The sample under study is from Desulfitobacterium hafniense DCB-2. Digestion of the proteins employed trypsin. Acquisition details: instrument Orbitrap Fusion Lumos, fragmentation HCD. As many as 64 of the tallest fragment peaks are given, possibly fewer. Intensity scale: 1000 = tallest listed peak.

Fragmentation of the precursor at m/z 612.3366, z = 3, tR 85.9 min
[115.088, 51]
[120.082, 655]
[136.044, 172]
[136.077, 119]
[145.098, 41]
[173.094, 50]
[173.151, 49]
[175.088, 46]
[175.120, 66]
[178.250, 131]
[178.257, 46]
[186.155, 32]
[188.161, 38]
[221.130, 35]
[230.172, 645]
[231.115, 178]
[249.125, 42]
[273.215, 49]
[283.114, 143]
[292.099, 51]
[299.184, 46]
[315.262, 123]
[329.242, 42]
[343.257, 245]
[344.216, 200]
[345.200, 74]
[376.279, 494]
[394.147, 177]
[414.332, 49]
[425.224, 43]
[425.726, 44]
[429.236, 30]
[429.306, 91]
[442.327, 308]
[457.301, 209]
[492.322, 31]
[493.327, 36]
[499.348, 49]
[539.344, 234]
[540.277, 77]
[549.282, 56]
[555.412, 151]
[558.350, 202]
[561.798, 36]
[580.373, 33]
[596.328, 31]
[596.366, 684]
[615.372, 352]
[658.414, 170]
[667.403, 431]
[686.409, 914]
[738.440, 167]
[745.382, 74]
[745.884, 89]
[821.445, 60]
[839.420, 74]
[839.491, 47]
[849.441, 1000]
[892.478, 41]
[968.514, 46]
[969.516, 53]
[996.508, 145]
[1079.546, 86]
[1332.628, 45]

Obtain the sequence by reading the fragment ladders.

The neutral mass of the precursor (m/z 612.3366, 3+) is 1833.988 Da.

Take water plus a proton (19.018) as the start and read the y series from the C-terminus:
y1 376.279: +357.261 = K(+229.16)
y2 539.344: +163.065 = Y
y3 596.366: +57.022 = G
y4 667.403: +71.037 = A
y5 738.440: +71.037 = A
y6 839.491: +101.051 = T
Gap from the last y ion to MH+: 995.50 = a gap, left open

Reading the b ions from the N-terminus, with a proton (1.007) as the start:
b1 344.216: +343.209 = N with the terminal +229.16
b2 457.301: +113.085 = L/I
b3 558.350: +101.049 = T
b4 615.372: +57.022 = G
b5 686.409: +71.037 = A
b6 849.441: +163.032 = M(+31.99)
b7 996.508: +147.067 = F

Spectrum assigned to (tmt)-NITGAM(diox)FTAAGYK(tmt) (calc. 1833.970 Da). Note that the steps do not separate L from I.

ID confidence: probable, 90%
Identified fragments:
ion	m/z
y1	376.279
y2	539.344
y3	596.366
y4	667.403
y5	738.440
y6	839.491
b1	344.216
b2	457.301
b3	558.350
b4	615.372
b5	686.409
b6	849.441
b7	996.508
b8-18	1079.546
a2	429.306
a5	658.414
a6	821.445
a7	968.514
int. TA-28	145.098
int. TA	173.094
int. FT-28	221.130
int. FT-18	231.115
int. FT	249.125
int. GAM(diox)	292.099
F immonium	120.082
Y immonium	136.077
tag ion	230.172
a7 isotope	969.516